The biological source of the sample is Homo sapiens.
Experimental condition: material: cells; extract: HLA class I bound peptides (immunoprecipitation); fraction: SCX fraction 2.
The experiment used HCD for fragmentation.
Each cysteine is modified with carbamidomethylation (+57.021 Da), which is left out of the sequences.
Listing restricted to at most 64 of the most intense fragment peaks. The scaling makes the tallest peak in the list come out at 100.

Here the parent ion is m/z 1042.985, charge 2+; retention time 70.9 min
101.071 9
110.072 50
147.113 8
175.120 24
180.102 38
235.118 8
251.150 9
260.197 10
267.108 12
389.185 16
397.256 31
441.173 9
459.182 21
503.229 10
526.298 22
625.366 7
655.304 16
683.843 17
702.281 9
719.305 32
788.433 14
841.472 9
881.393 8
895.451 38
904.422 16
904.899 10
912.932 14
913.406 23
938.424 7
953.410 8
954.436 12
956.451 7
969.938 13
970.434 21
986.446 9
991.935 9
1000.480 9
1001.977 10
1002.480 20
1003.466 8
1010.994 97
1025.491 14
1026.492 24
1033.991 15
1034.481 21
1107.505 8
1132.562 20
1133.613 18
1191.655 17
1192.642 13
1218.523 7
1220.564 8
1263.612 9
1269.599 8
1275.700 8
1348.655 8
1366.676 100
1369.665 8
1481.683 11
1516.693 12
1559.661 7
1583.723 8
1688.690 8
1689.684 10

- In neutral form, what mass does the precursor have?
  2083.955 Da, obtained as 2 × (m/z − 1.00728).

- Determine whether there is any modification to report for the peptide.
  Modified: yes (oxidation on M2).

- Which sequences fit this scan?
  {"IM[Oxidation]QNTDPHSQEYVEHLK": "99%"}

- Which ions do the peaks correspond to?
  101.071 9 immonium Q
110.072 50 immonium H
147.113 8 y1
175.120 24 ?
180.102 38 ?
235.118 8 PH internal
251.150 9 HL internal
260.197 10 y2
267.108 12 EH internal
389.185 16 b3
397.256 31 y3
441.173 9 ?
459.182 21 QNTD internal
503.229 10 b4
526.298 22 y4
625.366 7 y5
655.304 16 b6-CH4SO
683.843 17 y11²⁺
702.281 9 b6-NH3
719.305 32 b6
788.433 14 y6
841.472 9 ?
881.393 8 ?
895.451 38 ?
904.422 16 y15-NH3²⁺
904.899 10 ?
912.932 14 y15²⁺
913.406 23 b15²⁺
938.424 7 ?
953.410 8 b8
954.436 12 ?
956.451 7 ?
969.938 13 b16²⁺
970.434 21 b16²⁺ 13C
986.446 9 y16²⁺
991.935 9 ?
1000.480 9 ?
1001.977 10 ?
1002.480 20 ?
1003.466 8 ?
1010.994 97 p-CH4SO²⁺
1025.491 14 ?
1026.492 24 ?
1033.991 15 p-H2O²⁺
1034.481 21 p-NH3²⁺
1107.505 8 ?
1132.562 20 y9
1133.613 18 ?
1191.655 17 ?
1192.642 13 ?
1218.523 7 ?
1220.564 8 ?
1263.612 9 ?
1269.599 8 ?
1275.700 8 ?
1348.655 8 y11-H2O
1366.676 100 y11
1369.665 8 ?
1481.683 11 y12
1516.693 12 ?
1559.661 7 b13
1583.723 8 ?
1688.690 8 ?
1689.684 10 ?